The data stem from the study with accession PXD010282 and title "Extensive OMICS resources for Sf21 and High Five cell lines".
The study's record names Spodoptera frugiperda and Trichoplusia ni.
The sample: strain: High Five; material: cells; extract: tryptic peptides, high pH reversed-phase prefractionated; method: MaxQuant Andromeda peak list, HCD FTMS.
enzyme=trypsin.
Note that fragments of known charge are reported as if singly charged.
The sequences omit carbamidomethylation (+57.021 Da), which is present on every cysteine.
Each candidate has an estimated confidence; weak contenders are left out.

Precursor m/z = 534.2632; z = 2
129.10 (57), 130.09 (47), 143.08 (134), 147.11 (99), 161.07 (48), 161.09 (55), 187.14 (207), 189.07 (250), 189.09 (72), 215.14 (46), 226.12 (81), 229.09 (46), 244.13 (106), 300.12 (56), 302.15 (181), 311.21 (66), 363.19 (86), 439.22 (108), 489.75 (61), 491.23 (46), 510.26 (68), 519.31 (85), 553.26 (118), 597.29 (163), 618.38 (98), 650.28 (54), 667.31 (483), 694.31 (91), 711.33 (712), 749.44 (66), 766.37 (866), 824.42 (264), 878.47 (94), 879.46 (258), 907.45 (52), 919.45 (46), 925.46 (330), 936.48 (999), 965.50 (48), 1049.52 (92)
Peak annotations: y1+ +K 147.11 | y3+ +YE 439.22 | y4+ +N 553.26 | y5+ +N 667.31 | y6+ +V 766.37 | y7+ +I 879.46 | y8+ +G 936.48 | b2+ +MG 189.07 | b3+ +I 302.15 | y1-H2O+ 129.10 | y1-NH3+ 130.09 | y5-NH3+ 650.28 | y8-NH3+ 919.45 | a2+ 161.07 | int NN 229.09 | int VNNY 491.23
Proposed sequence: MGIVNNYEK, near certain
Elemental formula: C46H74N12O15S
Calculated mass: 1066.5117 Da
Precursor error: +0.1 ppm
Intensity explained: 54%
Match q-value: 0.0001
Residues whose order the peaks leave open: Y7-E8